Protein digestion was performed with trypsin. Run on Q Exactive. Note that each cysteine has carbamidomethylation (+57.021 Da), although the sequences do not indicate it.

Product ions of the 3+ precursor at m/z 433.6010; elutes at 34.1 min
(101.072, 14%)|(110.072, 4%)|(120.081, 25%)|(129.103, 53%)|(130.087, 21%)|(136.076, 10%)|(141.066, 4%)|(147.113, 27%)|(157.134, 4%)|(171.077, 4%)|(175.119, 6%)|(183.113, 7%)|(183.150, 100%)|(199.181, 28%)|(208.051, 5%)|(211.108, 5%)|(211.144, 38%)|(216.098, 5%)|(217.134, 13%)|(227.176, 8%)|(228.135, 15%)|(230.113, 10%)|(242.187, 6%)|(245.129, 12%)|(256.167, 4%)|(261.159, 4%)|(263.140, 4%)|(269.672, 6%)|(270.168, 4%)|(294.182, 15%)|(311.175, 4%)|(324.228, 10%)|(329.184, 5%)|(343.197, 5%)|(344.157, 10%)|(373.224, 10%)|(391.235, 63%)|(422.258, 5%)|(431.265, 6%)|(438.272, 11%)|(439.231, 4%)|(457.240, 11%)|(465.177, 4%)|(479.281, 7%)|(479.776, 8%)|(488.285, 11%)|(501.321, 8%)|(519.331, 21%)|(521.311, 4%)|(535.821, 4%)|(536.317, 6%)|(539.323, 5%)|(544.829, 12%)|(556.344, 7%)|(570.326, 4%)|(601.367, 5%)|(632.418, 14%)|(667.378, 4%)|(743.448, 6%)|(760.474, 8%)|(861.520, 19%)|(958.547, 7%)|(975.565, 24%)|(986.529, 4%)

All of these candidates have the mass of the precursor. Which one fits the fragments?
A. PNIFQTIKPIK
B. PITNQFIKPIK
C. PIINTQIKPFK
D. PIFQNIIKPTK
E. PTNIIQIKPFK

C. Matched b and y ion counts: 2 for A, 4 for B, 17 for C, 4 for D and 9 for E.

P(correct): 99%
Fragment matches:
- imm(Q), 101.07
- imm(F), 120.08
- y(1)-H2O, 129.10
- y(1)-NH3, 130.09
- y(1), 147.11
- a(2), 183.15
- int(II-CO), 199.18
- b(2), 211.14
- int(NT), 216.10
- int(PF-CO), 217.13
- int(II), 227.18
- int(IN), 228.14
- int(TQ), 230.11
- int(IK), 242.19
- int(PF), 245.13
- y(2), 294.18
- b(3), 324.23
- int(INT), 329.18
- int(TQI), 343.20
- int(NTQ), 344.16
- y(3)-H2O, 373.22
- y(3), 391.24
- y(7)-H2O++, 422.26
- y(7)++, 431.27
- b(4), 438.27
- int(INTQ), 457.24
- y(8)-H2O++, 479.28
- y(8)-NH3++, 479.78
- y(8)++, 488.29
- y(4)-H2O, 501.32
- y(4), 519.33
- b(5)-H2O, 521.31
- y(9)-H2O++, 535.82
- y(9)-NH3++, 536.32
- b(5), 539.32
- y(9)++, 544.83
- y(10)++, 601.37
- y(5), 632.42
- b(6), 667.38
- y(6)-NH3, 743.45
- y(6), 760.47
- y(7), 861.52
- y(8)-NH3, 958.55
- y(8), 975.57